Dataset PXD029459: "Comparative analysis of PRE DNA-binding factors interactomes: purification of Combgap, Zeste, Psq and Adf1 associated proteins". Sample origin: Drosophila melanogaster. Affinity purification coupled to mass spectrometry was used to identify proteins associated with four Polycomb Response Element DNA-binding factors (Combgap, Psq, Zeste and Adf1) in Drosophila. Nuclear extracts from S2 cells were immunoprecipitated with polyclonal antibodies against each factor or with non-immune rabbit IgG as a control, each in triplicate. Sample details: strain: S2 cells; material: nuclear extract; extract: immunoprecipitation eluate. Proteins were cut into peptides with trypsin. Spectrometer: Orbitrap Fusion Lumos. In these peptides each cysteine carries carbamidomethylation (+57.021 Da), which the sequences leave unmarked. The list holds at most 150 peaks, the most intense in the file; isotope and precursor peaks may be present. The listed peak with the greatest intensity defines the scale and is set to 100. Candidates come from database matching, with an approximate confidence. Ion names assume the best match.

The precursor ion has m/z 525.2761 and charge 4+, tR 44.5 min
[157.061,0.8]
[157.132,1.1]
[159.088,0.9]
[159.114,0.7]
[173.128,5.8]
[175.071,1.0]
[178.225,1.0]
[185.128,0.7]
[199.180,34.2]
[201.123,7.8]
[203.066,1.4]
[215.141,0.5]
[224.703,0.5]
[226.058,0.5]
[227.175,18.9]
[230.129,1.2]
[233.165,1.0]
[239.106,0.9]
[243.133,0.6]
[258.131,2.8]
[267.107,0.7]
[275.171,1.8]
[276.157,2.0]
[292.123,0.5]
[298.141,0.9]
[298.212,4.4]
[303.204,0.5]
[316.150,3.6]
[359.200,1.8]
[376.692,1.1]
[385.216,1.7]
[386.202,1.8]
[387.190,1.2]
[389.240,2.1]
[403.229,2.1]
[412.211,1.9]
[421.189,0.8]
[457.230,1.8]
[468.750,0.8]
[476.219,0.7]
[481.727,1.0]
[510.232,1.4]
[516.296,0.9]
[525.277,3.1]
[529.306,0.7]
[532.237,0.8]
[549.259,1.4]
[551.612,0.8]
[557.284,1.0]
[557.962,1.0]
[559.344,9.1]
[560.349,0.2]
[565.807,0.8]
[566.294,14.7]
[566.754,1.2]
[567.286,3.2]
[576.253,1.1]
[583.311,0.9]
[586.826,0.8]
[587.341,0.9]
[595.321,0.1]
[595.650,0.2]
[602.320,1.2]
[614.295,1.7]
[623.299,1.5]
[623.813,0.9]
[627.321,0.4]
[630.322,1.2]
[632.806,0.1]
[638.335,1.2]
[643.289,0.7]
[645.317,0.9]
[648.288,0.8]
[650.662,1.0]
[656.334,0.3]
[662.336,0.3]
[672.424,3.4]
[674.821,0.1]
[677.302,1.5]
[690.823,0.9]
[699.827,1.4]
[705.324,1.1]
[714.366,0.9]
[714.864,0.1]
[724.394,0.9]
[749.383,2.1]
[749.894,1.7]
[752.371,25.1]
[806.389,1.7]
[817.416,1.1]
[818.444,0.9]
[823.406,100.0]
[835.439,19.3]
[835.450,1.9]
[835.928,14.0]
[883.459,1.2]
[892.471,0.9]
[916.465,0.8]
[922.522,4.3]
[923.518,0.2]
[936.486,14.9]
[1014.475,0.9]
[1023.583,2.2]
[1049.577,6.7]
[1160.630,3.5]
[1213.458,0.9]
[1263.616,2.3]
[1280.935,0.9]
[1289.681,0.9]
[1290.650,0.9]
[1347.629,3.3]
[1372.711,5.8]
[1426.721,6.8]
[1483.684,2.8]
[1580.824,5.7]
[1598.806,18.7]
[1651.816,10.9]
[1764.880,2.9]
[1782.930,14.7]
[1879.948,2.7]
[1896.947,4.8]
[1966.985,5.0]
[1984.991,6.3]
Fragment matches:
  173.128 a2
  201.123 b2
  276.157 y2
  298.141 b3-H2O
  316.150 b3
  389.240 y3
  476.219 b13+++
  525.277 precursor++++
  557.284 y15+++
  559.344 y5
  560.349 y5 isotope
  583.311 b6-H2O
  623.299 b12-H2O++
  662.336 y18+++
  672.424 y6
  749.383 y13++
  835.439 y15++
  883.459 y16-NH3++
  922.522 y8
  923.518 y8 isotope
  1023.583 y9
  1160.630 y10
  1263.616 b12
  1289.681 y11
  1426.721 y12
  1580.824 y14-H2O
  1598.806 y14
  1651.816 y15-H2O
  1782.930 y16
  1879.948 y17-H2O
  1966.985 y18-H2O
  1984.991 y18
Ranking:
1. LSDLATAHEHTSYIGLLEK - near certain, 99%
Formula: C93H148N24O31 | Calculated monoisotopic mass: 2097.0742 Da | Error: +0.5 ppm | Cleavages seen: 16 of 18 | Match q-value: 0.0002 | Neutral mass: 2097.075 Da